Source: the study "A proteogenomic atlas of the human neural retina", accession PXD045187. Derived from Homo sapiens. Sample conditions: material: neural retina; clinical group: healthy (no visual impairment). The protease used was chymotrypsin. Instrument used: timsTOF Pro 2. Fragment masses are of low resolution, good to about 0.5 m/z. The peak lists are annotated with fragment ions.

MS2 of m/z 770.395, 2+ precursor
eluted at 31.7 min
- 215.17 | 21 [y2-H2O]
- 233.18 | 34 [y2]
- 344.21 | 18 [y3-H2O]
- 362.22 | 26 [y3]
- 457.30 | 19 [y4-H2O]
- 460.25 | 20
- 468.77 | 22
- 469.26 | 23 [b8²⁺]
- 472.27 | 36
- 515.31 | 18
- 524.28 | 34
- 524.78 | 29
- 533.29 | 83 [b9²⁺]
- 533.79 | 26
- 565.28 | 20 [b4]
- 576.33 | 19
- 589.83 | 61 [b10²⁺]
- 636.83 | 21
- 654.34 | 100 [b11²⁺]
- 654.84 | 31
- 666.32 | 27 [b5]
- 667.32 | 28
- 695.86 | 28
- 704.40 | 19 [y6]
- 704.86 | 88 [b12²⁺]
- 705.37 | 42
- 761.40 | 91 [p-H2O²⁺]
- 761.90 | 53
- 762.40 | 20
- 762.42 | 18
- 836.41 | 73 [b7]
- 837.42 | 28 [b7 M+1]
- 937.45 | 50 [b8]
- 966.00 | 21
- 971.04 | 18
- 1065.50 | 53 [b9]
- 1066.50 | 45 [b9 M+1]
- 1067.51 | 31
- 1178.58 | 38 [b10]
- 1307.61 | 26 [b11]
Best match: TRFC[Carbamidomethyl]TGLTQIETL
How sure: 99%
Close rivals: none close
Molecular formula: C66H110N18O22S | Theoretical neutral mass: 1538.7763 Da | Intensity explained: 65% | Backbone bonds with an ion: 8 of 12 | Protein: Creatine kinase B-type (CKB, P12277) | Location: 251-263 | Residues whose order the peaks leave open: T1-C4, G6-L7